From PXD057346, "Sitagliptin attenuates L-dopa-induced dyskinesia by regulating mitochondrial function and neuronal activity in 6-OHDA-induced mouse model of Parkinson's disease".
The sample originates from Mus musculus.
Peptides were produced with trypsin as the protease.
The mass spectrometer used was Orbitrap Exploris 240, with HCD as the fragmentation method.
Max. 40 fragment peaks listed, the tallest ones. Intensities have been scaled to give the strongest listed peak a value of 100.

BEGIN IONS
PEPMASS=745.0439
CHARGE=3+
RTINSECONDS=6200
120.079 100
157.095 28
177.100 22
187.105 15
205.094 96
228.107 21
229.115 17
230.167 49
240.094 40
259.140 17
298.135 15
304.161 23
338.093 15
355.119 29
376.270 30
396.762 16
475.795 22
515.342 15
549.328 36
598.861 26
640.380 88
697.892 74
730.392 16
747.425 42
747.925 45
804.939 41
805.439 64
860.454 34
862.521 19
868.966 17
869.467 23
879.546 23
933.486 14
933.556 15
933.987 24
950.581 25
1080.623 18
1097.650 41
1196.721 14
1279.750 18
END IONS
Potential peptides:
- FGVEQDVDM[Oxidation]VFASFIRK[TMT6plex] (99%)
Mods: oxidation on M9 and a TMT 6/10/11-plex tag on K17; Molecular formula: C99[13C]4H158N23[15N]O29S; Calculated monoisotopic mass: 2232.1452 Da; Precursor mass error: -15.8 ppm; Backbone bonds with an ion: 8 of 16; From protein: Pyruvate kinase PKM (Pkm, P52480); Measured neutral mass: 2232.110 Da; Stretches of unproven order: F1-G2, E4-M9, F14-R16
Labelled peaks:
120.079: imm F
157.095: GV internal
177.100: a2
205.094: b2
229.115: VE internal
230.167: whole tag
304.161: b3
376.270: y1
396.762: y4^2
475.795: y6^2
515.342: y2-17
549.328: y7^2
598.861: y8^2
862.521: y5-17
879.546: y5
933.556: y6-17
950.581: y6
1080.623: y7-17
1097.650: y7
1196.721: y8
1279.750: y9-64